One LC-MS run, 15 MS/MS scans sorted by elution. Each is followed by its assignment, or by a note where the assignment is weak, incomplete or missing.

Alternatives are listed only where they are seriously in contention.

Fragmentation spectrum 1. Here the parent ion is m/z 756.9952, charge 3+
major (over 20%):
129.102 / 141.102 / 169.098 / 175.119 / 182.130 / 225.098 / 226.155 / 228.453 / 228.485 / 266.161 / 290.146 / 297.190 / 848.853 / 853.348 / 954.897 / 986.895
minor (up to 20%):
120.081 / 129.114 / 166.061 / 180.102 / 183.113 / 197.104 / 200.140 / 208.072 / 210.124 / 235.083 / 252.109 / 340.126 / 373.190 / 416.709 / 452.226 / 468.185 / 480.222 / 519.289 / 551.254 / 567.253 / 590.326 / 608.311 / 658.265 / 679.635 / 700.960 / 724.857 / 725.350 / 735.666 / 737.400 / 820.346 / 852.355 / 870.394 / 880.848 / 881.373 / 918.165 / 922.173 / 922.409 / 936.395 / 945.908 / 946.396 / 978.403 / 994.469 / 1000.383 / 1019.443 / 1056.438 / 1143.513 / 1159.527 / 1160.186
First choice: APKPDGPGGGPGGSHM[Oxidation]GGNYGDDR
Chance of being right: 0.90
Other possibilities: nothing close
Mass error: +1.0 ppm
From protein: RNA-binding protein FUS (FUS, P35637)
Precursor neutral mass: 2267.964 Da
Order not fixed by the main ion series: A1-P2, P4-D5, P7-H15, G17-D22
Explained peaks:
175.119 y1
954.897 y21-CH4SO^2
290.146 y2
853.348 y8
169.098 b2
141.102 a2
848.853 y19-CH4SO^2
986.895 y21^2
297.190 b3
880.848 y19^2
820.346 y18-CH4SO^2
735.666 parent-CH4SO^3
1000.383 y9
852.355 y18^2
658.265 y21^3
129.114 imm R

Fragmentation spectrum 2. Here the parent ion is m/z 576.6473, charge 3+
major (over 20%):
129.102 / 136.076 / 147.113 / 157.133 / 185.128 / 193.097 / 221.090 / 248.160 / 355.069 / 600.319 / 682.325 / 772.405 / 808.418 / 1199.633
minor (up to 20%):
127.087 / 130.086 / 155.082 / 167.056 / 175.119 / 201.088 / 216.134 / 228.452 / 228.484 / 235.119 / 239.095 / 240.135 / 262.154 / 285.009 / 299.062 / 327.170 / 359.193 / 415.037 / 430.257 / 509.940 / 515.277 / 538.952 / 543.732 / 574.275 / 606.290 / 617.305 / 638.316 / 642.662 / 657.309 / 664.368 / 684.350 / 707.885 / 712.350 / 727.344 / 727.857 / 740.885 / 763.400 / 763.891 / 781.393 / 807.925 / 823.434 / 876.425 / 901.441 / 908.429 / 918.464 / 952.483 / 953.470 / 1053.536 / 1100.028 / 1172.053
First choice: LAESKPNENRLVETK
Chance of being right: 0.99
Other possibilities: nothing close
Mass error: -0.7 ppm
From protein: Nipped-B-like protein (NIPBL, Q6KC79)
Precursor neutral mass: 1726.920 Da
Order not fixed by the main ion series: P6-E8, N9-E13
Explained peaks:
129.102 y1-H2O
600.319 y10^2
157.133 a2
1199.633 y10
185.128 b2
248.160 y2
772.405 y13^2
147.113 y1
807.925 y14^2
538.952 y14^3
707.885 y12^2
130.086 y1-NH3
664.368 y11^2
763.400 y13-H2O^2
740.885 b13^2
763.891 y13-NH3^2
430.257 y7^2
359.193 y3-H2O
515.277 y13^3

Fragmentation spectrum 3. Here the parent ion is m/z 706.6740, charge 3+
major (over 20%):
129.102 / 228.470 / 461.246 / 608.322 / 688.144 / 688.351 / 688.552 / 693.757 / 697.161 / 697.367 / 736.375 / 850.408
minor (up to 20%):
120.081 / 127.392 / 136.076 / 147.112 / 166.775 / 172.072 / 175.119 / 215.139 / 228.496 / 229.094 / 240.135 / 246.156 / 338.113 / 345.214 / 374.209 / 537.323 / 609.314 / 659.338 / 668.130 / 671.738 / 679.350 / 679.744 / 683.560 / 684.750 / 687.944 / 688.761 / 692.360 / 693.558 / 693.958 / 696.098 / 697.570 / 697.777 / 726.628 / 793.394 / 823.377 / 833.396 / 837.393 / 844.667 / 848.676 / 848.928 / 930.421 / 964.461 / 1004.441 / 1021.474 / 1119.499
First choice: IEKGVGGNNGGNGNGGGAFSQAR
Chance of being right: 0.99
Other possibilities: nothing close
Mass error: +0.2 ppm
From protein: Transcription factor Sp1 (SP1, P08047)
Precursor neutral mass: 2117.000 Da
Order not fixed by the main ion series: I1-N12
Explained peaks:
850.408 y9
608.322 y5
461.246 y4
736.375 y7
793.394 y8
246.156 y2
120.081 imm F
1021.474 y11
833.396 y9-NH3
964.461 y10
679.350 y6
172.072 internal GGG
374.209 y3
215.139 a2
1004.441 y11-NH3
229.094 internal GGN
175.119 y1

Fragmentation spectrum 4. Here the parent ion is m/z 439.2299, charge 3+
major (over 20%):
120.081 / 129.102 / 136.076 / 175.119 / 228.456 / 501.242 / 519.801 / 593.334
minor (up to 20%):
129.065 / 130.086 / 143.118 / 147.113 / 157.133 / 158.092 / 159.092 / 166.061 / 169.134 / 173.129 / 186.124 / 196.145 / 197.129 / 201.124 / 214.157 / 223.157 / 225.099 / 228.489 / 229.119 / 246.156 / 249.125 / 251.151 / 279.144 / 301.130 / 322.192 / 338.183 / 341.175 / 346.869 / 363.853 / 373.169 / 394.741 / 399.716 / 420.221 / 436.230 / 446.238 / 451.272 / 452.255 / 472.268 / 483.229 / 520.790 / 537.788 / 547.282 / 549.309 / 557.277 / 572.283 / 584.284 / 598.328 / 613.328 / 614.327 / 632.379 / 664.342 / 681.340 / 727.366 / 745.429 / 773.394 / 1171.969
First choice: QLFEAGLHSSAR
Chance of being right: 0.90
Other possibilities: nothing close
Mass error: -0.1 ppm
From protein: Protein Jumonji (JARID2, Q92833)
Precursor neutral mass: 1314.668 Da
Order not fixed by the main ion series: Q1-E4, A5-L7
Explained peaks:
120.081 imm F
175.119 y1
501.242 b4-NH3
399.716 y8^2
420.221 y4
279.144 y5^2
557.277 y5
158.092 y1-NH3
338.183 internal LHS
214.157 a2
246.156 y2

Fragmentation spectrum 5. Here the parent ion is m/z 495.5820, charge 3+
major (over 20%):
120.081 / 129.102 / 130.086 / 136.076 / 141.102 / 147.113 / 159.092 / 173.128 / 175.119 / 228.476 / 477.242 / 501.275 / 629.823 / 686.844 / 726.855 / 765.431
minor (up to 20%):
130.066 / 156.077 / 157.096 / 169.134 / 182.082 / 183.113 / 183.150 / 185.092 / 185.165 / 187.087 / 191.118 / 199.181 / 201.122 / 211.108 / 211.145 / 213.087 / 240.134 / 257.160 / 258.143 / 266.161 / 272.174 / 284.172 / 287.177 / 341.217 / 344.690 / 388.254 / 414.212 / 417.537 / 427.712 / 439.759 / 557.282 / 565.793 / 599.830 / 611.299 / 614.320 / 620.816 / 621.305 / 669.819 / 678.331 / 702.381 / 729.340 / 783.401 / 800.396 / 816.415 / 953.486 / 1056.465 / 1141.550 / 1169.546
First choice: LWTMHNAQDLQK
Chance of being right: 0.90
Other possibilities: nothing close
Mass error: -0.0 ppm
From protein: DNA mismatch repair protein Msh3 (MSH3, P20585)
Precursor neutral mass: 1483.724 Da
Order not fixed by the main ion series: L1-M4, A7-D9, L10-Q11
Explained peaks:
129.102 y1-H2O
147.113 y1
130.086 y1-NH3
477.242 y8^2
159.092 imm W
258.143 y2-NH3
272.174 a2
816.415 y7
257.160 y2-H2O
669.819 b11^2
388.254 y3
614.320 y5-NH3
953.486 y8
702.381 y6

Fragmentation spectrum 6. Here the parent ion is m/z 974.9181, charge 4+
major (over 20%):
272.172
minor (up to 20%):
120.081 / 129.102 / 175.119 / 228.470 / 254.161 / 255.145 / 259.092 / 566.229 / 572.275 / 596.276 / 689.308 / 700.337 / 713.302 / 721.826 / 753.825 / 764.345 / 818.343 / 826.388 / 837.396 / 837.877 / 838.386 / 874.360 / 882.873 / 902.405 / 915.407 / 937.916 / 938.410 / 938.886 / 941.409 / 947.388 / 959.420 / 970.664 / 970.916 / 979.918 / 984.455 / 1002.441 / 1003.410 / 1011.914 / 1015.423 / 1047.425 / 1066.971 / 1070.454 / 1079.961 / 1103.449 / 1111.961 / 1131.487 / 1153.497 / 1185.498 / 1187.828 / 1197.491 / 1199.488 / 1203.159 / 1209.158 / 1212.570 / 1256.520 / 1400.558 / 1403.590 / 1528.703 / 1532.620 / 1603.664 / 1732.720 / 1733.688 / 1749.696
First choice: KSSVM[Oxidation]RENENGEEEEEEAEFGEEDLFHQQGDPR
Chance of being right: 0.99
Other possibilities: nothing close
Mass error: +2.1 ppm
From protein: Lamin-B2 (LMNB2, Q03252)
Precursor neutral mass: 3895.643 Da
Order not fixed by the main ion series: K1-N10, G11-E12, G21-E23, Q29-D31
Explained peaks:
272.172 y2
1209.158 b31^3
175.119 y1
1011.914 b17^2
882.873 b15^2
837.396 y7
947.388 b16^2
1111.961 b19^2
818.343 b14^2
753.825 b13^2
1047.425 b18^2
1185.498 b20^2
1103.449 b19-NH3^2
700.337 y6
120.081 imm F
938.410 y16^2+i
970.916 parent-NH3^4+i
689.308 b12^2
1400.558 b24^2
984.455 y8
938.886 b16-NH3^2
902.405 y15^2
255.145 y2-NH3
1002.441 y17^2
572.275 y5
837.877 y14^2
874.360 b15-NH3^2
937.916 y16^2
259.092 internal EE
1003.410 b17-NH3^2
1066.971 y18^2
764.345 y13^2
254.161 y2-H2O
596.276 b10^2
1131.487 y19^2
970.664 parent-NH3^4
1212.570 y10

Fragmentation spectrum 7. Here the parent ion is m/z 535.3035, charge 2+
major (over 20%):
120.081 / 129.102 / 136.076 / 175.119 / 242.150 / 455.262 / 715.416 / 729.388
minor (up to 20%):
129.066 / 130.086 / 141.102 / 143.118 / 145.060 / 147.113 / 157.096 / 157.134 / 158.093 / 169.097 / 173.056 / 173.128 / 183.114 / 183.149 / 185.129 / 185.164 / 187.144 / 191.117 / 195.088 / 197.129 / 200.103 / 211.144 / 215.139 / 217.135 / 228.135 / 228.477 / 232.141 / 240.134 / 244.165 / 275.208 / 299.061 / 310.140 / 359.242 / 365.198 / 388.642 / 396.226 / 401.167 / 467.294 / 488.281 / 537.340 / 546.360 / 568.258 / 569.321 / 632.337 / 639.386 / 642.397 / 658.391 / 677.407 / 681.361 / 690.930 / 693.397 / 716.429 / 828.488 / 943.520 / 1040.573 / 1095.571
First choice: GALVPSALEGR
Chance of being right: 0.85
Other possibilities: nothing close
Mass error: -0.3 ppm
From protein: Histone-lysine N-methyltransferase NSD3 (NSD3, Q9BZ95)
Precursor neutral mass: 1068.592 Da
Order not fixed by the main ion series: G1-A2, S6-E9
Explained peaks:
729.388 y7
242.150 b3
175.119 y1
365.198 y7^2
632.337 y6
158.093 y1-NH3
232.141 y2
129.066 b2

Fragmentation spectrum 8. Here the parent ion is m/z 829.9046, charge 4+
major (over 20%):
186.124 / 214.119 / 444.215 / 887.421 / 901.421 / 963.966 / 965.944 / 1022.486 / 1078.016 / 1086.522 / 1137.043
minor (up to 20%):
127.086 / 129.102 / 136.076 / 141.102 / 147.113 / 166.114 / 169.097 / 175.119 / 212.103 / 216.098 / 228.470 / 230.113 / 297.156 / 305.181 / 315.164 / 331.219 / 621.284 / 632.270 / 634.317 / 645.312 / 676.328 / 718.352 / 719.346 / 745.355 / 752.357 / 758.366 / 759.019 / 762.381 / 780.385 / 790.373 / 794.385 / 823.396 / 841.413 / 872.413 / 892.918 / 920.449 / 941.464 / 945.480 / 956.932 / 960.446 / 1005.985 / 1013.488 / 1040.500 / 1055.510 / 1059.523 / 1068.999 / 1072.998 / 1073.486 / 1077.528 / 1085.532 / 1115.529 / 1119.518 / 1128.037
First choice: no peptide assigned
Precursor neutral mass: 3315.589 Da

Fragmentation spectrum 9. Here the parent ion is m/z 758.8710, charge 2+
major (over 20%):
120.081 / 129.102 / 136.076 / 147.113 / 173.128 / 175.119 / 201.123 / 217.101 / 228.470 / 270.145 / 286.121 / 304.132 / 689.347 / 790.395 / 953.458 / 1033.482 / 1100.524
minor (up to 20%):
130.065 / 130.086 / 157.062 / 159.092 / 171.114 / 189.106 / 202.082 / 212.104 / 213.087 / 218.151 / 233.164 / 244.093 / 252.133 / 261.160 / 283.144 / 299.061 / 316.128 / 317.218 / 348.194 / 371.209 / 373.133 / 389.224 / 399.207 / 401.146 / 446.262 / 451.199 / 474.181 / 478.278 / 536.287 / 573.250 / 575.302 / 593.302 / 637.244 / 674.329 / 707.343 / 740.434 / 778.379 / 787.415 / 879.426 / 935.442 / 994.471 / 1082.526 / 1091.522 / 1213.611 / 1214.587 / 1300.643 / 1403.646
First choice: LCSLFYTNEEVAK
Chance of being right: 0.99
Other possibilities: nothing close
Mass error: -0.3 ppm
From protein: Matrin-3 (MATR3, P43243)
Precursor neutral mass: 1515.727 Da
Order not fixed by the main ion series: none
Explained peaks:
953.458 y8
1100.524 y9
304.132 b3
790.395 y7
120.081 imm F
136.076 imm Y
286.121 b3-H2O
129.102 y1-H2O
217.101 b2
201.123 y2-NH3
147.113 y1
689.347 y6
189.106 a2
1300.643 y11
218.151 y2
399.207 b4-H2O
446.262 y4
130.086 y1-NH3
474.181 internal TNEE
317.218 y3
233.164 internal LF-CO
1403.646 y12
261.160 internal LF
935.442 y8-H2O
348.194 internal SLF
373.133 internal NEE
1213.611 y10
575.302 y5
171.114 internal VA
451.199 internal CSLF
244.093 internal NE

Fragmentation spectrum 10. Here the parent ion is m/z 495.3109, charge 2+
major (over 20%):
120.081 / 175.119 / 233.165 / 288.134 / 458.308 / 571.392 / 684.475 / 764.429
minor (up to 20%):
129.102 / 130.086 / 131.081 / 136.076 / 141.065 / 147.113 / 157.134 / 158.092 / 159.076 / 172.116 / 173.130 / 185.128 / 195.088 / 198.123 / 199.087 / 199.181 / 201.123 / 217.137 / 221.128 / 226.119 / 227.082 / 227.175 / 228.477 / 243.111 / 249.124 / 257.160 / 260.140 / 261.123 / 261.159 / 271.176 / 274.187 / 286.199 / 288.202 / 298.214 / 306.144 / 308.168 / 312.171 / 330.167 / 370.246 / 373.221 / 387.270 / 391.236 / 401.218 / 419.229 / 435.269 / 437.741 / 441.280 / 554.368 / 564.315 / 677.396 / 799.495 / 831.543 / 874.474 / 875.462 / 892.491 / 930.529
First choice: VFTALALVR
Chance of being right: 0.99
Other possibilities: nothing close
Mass error: +0.3 ppm
From protein: ATP-binding cassette sub-family C member 10 (ABCC10, Q5T3U5)
Precursor neutral mass: 988.607 Da
Order not fixed by the main ion series: V1-A4
Explained peaks:
120.081 imm F
571.392 y5
458.308 y4
175.119 y1
387.270 y3
257.160 y2-NH3
274.187 y2
185.128 internal AL
298.214 internal LAL
158.092 y1-NH3
391.236 a4
419.229 b4
370.246 y3-NH3
221.128 internal FT-CO
157.134 internal AL-CO
286.199 y5^2
554.368 y5-NH3
441.280 y4-NH3
401.218 b4-H2O
249.124 internal FT

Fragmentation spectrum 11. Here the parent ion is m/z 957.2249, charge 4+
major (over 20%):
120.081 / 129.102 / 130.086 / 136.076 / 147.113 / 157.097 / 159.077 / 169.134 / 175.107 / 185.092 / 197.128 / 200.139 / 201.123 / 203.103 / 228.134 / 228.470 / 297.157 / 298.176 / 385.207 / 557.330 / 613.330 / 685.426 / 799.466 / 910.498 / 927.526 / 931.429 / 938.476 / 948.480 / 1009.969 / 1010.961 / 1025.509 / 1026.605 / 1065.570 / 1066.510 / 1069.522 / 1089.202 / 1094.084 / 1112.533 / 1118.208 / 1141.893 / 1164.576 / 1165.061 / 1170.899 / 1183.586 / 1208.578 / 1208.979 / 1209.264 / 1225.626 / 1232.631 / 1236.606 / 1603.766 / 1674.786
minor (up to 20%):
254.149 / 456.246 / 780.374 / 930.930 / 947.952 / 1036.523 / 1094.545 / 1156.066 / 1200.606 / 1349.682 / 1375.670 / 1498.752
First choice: NLSASFPTEESSINYTFKTPEKEPPLWHAEFTK
Chance of being right: 0.60
Other possibilities: nothing close
Precursor neutral mass: 3824.870 Da
Explained peaks:
129.102 y1-H2O
200.139 a2
130.086 y1-NH3
147.113 y1
228.134 b2
1225.626 y10
1069.522 y27^3
120.081 imm F
1236.606 b22^2
136.076 imm Y
613.330 y10^2
1603.766 y27^2
297.157 b3-H2O
1375.670 y23^2
456.246 internal KTPE

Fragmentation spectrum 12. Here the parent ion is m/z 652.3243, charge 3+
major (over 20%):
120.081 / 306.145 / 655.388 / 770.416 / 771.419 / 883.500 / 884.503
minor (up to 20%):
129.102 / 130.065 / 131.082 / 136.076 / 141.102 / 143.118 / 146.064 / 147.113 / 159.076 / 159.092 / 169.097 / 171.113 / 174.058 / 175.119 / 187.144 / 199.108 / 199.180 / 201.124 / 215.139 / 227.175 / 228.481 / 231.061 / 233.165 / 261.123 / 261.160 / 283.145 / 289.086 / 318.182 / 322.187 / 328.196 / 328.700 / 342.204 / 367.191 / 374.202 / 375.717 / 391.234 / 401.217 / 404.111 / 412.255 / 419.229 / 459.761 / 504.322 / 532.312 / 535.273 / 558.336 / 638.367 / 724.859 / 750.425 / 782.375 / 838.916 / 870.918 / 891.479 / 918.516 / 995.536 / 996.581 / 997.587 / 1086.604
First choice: [Acetyl]-MDDVPAPTPAPAPPAAAAPR
Chance of being right: 0.90
Other possibilities: nothing close
Mass error: -5.5 ppm
From protein: Flt3-interacting zinc finger protein 1 (FIZ1, Q96SL8)
Precursor neutral mass: 1953.951 Da
Order not fixed by the main ion series: V4-T8, P9-A10, P11-A12, P13-P19
Explained peaks:
375.717 y8^2
175.119 y1
918.516 y10
1086.604 y12
174.058 b1
750.425 y8
404.111 b3
146.064 a1
459.761 y10^2
289.086 b2

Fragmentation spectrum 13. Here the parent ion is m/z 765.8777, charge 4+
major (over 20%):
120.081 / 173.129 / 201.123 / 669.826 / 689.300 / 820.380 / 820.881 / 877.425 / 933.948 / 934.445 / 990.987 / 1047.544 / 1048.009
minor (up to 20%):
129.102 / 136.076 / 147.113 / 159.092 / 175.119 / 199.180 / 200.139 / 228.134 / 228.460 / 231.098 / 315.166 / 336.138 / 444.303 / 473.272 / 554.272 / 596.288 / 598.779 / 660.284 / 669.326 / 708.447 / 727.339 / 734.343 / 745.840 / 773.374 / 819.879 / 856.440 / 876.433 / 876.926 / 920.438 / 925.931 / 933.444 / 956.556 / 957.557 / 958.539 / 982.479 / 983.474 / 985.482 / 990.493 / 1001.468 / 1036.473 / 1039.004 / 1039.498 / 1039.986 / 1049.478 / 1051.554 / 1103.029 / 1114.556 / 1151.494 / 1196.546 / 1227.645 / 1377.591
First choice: EQSLHYGSVLLITELPEDGCTEEDVRK
Chance of being right: 0.90
Other possibilities: nothing close
Mass error: +1.9 ppm
From protein: Zinc finger protein 638 (ZNF638, Q14966)
Precursor neutral mass: 3059.482 Da
Order not fixed by the main ion series: E1-V9, I12-E14, P16-E17, G19-C20, T21-R26
Explained peaks:
689.300 y12^2
136.076 imm Y
315.166 y5-NH3^2
1377.591 y12
129.102 y1-H2O
1114.556 b10
745.840 y13^2
983.474 b9-H2O
1227.645 b11
1001.468 b9
1151.494 y10
876.433 y7
1036.473 y9
147.113 y1

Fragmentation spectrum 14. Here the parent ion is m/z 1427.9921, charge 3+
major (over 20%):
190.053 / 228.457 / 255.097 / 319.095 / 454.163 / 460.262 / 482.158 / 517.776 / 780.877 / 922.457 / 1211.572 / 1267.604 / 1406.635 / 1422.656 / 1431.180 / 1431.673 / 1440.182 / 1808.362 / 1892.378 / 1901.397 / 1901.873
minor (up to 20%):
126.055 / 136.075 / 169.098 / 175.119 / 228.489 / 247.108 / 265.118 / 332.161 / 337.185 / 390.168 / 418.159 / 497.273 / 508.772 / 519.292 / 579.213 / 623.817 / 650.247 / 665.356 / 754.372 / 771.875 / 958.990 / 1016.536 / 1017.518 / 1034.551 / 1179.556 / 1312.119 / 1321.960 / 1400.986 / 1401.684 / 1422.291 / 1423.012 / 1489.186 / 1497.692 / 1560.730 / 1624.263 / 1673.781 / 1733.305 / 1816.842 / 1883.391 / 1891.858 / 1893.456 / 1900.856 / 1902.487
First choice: [Acetyl]-M[Oxidation]EYPAPATVQAADGGAAGPYSSSELLEGQEPDGVRFDRER
Chance of being right: 0.90
Other possibilities: nothing close
Mass error: -0.3 ppm
From protein: Zinc finger protein 346 (ZNF346, Q9UL40)
Precursor neutral mass: 4280.954 Da
Order not fixed by the main ion series: P6-A12, G14-A17, G18-E27, G28-E30, P31-D32, G33-D37, R38-E39
Explained peaks:
190.053 b1
319.095 b2
1440.182 y27^2
1431.673 y27-NH3^2
482.158 b3
517.776 y8^2
460.262 y3
1267.604 y37^3
255.097 b2-CH4SO
780.877 y13^2
1431.180 y27-H2O^2
454.163 a3
1892.378 y37-NH3^2
1808.362 y35-NH3^2
1034.551 y8
623.817 y10^2
136.075 imm Y
418.159 b3-CH4SO
337.185 internal PAPA
579.213 b4
175.119 y1
1321.960 y38^3
169.098 internal PA
650.247 b5
497.273 internal PATVQ
508.772 y8-H2O^2
771.875 y13-H2O^2
1497.692 y28^2
1489.186 y28-NH3^2
1016.536 y8-H2O
1673.781 y32-NH3^2
332.161 internal YPA
1017.518 y8-NH3
390.168 internal EYP
1312.119 y23^2

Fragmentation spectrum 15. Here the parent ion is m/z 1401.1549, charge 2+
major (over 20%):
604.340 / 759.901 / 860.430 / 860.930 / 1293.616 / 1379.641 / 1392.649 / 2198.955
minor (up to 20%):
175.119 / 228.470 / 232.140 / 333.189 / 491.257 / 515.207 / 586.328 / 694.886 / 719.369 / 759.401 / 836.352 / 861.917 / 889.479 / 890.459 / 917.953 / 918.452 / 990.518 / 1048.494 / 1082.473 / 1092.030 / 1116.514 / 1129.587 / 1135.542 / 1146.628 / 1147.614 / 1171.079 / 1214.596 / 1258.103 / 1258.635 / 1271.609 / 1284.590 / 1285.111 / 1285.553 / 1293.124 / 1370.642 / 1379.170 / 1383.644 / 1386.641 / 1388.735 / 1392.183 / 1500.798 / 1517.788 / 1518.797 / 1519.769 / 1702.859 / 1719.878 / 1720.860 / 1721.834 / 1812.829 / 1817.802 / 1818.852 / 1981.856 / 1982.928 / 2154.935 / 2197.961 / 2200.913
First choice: TDASSASSFLDSDELERTGIDLGTTGR
Chance of being right: 0.99
Other possibilities: nothing close
Mass error: -1.7 ppm
From protein: RNA-binding protein 39 (RBM39, Q14498)
Precursor neutral mass: 2800.295 Da
Order not fixed by the main ion series: T1-D2, A3-L10, S12-D13, L15-E16, G19-I20, G23-T24
Explained peaks:
604.340 y6
860.930 y16^2+i
1392.649 parent-NH3^2
860.430 y16^2
759.901 y14^2+i
759.401 y14^2
1293.124 y25^2
2197.961 b21
1518.797 y14+i
1284.590 y25-NH3^2
175.119 y1
990.518 y10
1517.788 y14
1719.878 y16
491.257 y5
1082.473 b11
1146.628 y11
918.452 y17^2+i
719.369 y7
889.479 y9
1258.635 y12-NH3
515.207 b6-H2O
1129.587 y11-NH3
333.189 y3
1388.735 y13
836.352 b9-H2O
232.140 y2
694.886 y13^2
917.953 y17^2
586.328 y6-H2O

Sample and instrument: Sample origin: Homo sapiens. Sample details: strain: HEK-293T; material: nuclear extract; extract: mNeonGreen-Trap immunoprecipitation. Proteins were digested with trypsin. Mass spectrometer Orbitrap Exploris 480, fragmentation HCD.